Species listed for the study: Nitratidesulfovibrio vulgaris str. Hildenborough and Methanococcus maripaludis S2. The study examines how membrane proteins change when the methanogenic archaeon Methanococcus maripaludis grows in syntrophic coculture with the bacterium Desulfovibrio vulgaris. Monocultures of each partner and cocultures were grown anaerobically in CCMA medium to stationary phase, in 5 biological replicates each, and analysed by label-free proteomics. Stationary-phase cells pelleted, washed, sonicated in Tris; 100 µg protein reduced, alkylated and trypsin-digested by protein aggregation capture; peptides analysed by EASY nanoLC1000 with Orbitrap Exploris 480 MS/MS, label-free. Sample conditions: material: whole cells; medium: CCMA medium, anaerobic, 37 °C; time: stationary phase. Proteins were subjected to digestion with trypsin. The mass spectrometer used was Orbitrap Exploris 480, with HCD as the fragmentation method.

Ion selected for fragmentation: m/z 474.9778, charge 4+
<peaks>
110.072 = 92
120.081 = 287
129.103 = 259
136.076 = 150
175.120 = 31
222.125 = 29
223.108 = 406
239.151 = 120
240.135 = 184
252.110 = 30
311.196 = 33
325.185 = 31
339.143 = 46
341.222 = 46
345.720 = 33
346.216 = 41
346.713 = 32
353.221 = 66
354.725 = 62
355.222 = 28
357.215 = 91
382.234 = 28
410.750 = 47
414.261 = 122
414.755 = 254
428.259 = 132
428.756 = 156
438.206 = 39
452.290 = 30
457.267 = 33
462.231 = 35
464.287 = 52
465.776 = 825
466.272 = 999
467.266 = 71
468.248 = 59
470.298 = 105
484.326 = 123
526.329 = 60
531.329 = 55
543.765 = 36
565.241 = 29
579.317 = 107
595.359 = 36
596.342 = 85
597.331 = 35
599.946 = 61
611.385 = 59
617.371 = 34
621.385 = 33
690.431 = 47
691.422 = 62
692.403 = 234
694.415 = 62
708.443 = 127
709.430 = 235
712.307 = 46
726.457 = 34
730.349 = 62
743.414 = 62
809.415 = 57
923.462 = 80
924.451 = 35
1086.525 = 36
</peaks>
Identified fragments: 175.120 = y1+ +R; 531.329 = y4+ +EKV; 809.415 = y6+ +DY; 923.462 = y7+ +N; 462.231 = y7++; 1086.525 = y8+ +Y; 543.765 = y8++; 730.349 = y11++ +PEF; 599.946 = y15+++; 438.206 = b5+; 129.103 = a2+; 110.072 = H immonium; 120.081 = F immonium; 136.076 = Y immonium
Peptide matches:
- VGGHSPEFYNDYEKVR (90%)
PTMs: none
Theoretical neutral mass: 1895.8802 Da
Precursor error: +1.0 ppm
Matched intensity: 18%
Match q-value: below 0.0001
Protein: Lysine--tRNA ligase (lysS, Q729H5)
Protein's organism: Nitratidesulfovibrio vulgaris
Measured neutral mass: 1895.882 Da
Order not shown by the fragments: G2-S5, P6-F8, D11-Y12, E13-V15
Likely co-fragmented peptide: QKIDKIFG (2+, m/z 474.78): 223.108 = y2+; 464.287 = y4+; 579.317 = y5+; 692.403 = y6+; 726.457 = b6+